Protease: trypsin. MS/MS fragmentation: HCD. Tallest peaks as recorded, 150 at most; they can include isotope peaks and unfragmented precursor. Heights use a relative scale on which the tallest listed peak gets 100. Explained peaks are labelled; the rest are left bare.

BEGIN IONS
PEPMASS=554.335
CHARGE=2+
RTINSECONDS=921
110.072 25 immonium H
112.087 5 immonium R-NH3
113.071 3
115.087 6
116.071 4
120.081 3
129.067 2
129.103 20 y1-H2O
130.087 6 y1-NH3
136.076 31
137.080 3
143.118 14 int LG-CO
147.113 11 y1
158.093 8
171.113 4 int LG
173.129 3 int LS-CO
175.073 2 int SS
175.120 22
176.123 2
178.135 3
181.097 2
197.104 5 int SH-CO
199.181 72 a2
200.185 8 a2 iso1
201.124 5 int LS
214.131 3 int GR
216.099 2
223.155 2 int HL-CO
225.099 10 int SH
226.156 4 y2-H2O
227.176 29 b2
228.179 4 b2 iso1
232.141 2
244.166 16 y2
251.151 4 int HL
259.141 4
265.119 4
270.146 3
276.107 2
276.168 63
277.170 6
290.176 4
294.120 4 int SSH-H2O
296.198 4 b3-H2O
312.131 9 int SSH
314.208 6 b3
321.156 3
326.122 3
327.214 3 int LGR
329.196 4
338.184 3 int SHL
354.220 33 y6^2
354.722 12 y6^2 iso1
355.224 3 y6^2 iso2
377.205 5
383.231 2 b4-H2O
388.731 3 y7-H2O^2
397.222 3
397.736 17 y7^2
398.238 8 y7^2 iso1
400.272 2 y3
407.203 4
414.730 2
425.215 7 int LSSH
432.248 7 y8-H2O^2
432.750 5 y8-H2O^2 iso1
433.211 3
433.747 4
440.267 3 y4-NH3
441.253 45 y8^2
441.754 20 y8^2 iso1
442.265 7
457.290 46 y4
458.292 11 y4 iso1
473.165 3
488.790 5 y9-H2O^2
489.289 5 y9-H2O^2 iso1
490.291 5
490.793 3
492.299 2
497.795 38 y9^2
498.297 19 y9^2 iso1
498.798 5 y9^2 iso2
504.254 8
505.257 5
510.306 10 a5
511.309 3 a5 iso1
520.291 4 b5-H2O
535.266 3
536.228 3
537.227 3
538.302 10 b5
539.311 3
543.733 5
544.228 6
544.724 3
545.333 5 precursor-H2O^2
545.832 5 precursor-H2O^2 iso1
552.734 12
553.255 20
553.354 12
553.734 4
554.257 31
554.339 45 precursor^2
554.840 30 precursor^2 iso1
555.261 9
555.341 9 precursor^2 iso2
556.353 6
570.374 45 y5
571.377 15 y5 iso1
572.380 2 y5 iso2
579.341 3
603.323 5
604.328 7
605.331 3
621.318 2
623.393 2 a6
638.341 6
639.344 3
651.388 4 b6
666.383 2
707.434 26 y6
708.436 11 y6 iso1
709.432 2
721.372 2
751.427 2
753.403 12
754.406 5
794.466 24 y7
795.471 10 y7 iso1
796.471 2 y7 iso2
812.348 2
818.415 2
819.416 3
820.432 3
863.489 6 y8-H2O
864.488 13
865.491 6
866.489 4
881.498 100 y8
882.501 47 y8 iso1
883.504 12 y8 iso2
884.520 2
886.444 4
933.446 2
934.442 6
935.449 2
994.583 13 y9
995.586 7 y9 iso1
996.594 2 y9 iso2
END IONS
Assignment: ILSSHLGRPK, probability 99%
Modifications: none
Elemental formula: C49H86N16O13
Explained intensity: 69%
Bond coverage: 9 of 9
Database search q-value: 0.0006
Measured neutral mass: 1106.655 Da